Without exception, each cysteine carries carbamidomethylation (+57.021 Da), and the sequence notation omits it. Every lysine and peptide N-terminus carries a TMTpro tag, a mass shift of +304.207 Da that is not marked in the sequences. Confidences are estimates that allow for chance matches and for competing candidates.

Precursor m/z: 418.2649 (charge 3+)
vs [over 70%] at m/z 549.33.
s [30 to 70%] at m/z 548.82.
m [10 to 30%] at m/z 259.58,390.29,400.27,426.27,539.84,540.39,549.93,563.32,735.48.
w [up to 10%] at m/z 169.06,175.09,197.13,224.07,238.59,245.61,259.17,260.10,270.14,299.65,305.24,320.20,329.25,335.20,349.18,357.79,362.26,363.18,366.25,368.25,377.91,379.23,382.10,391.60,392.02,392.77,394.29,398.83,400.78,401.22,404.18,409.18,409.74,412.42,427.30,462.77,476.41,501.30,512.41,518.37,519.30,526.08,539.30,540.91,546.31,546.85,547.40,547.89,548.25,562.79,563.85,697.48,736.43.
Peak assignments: y1 = 175.09 | y4 = 426.27 | y5 = 539.30 | y7 = 735.48 | y7^2 = 368.25 | b1 = 362.26 | b2 = 518.37 | b2^2 = 259.58 | b8^2 = 539.84 | b2-17 = 501.30 | b4-17 = 697.48 | y4 iso1 = 427.30 | y7 iso1 = 736.43
What it could be:
* GRPVLPPGR: very high
Mods: only the fixed ones
Molecular formula: C50[13C]7H98N16[15N]2O13
Error: -0.6 ppm
Bonds covered: 5 of 8
Precursor neutral mass: 1251.773 Da

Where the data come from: Species of origin: Streptomyces formicae. Sample details: material: whole-cell biomass; medium: SFM agar; time: 5 days growth. The digest was prepared with trypsin. Acquired on Orbitrap Eclipse with CID. Fragments were measured at unit resolution, so match them within 0.5 m/z.